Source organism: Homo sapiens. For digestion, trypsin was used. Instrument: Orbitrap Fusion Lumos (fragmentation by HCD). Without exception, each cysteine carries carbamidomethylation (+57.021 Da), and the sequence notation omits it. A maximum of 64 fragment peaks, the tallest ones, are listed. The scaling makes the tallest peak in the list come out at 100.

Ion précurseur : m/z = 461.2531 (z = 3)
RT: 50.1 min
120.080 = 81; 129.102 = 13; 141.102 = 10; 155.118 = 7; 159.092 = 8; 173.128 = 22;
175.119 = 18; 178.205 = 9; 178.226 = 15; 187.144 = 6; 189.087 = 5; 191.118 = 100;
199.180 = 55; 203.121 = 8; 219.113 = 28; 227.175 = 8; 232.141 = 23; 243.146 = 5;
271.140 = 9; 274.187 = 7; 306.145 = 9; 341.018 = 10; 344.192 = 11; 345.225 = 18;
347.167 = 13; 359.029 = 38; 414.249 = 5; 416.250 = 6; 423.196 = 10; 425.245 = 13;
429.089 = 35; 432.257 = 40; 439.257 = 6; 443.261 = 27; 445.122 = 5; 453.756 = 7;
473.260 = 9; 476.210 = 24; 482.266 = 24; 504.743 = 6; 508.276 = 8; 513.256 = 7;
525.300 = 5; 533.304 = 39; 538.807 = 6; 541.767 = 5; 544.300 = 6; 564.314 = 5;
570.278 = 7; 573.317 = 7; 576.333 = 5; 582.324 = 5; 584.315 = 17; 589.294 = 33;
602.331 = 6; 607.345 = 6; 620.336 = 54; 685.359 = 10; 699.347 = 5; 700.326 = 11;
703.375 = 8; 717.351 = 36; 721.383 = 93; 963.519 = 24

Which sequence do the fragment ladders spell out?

Precursor m/z 461.2531 at 3+ works out to 1380.737 Da neutral mass.

y-ion series, C-terminus onward, starting at 19.018 (water plus a proton):
y1 175.119: +156.101 = R
y2 274.187: +99.068 = V
y3 345.225: +71.038 = A
y4 432.257: +87.032 = S
y5 533.304: +101.047 = T
y6 620.336: +87.032 = S
y7 721.383: +101.047 = T
y? 963.519: +242.136 = a gap, perhaps E + L/I, or K + N
From the end of the y ladder to the whole peptide (MH+): 418.23 = a stretch that the mass alone does not identify

b ladder, starting at 1.007 for a proton, read from the N-terminus:
b2 219.113: +218.106 = a gap, perhaps A + F
b3 306.145: +87.032 = S

b 306.145 plus y 963.519 differs from the neutral mass plus two protons by 113.09 = L/I

So far the sequence reads [218.106 Da]SL[242.136 Da]TSTSAVR, with masses in place of the unread parts. L stands for leucine or isoleucine, which have the same mass.

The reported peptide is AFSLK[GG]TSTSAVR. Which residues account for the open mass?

218.106: AF, 218.106 by calculation
242.136: K[GG], 242.138 by calculation
Peptide mass: 1380.736 Da (calculated).

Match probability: 99%
Assigned peaks:
| m/z | ion |
|---|---|
| 120.080 | Imm-F |
| 175.119 | y1 |
| 189.087 | internal-TS |
| 191.118 | a2 |
| 219.113 | b2 |
| 274.187 | y2 |
| 306.145 | b3 |
| 344.192 | internal-K[GG]T |
| 345.225 | y3 |
| 414.249 | y4-H2O |
| 432.257 | y4 |
| 443.261 | internal-SLK[GG] |
| 473.260 | y8-H2O^2+ |
| 482.266 | y8^2+ |
| 533.304 | y5 |
| 538.807 | y9^2+ |
| 573.317 | y10-H2O^2+ |
| 582.324 | y10^2+ |
| 602.331 | y6-H2O |
| 620.336 | y6 |
| 703.375 | y7-H2O |
| 721.383 | y7 |
| 963.519 | y8 |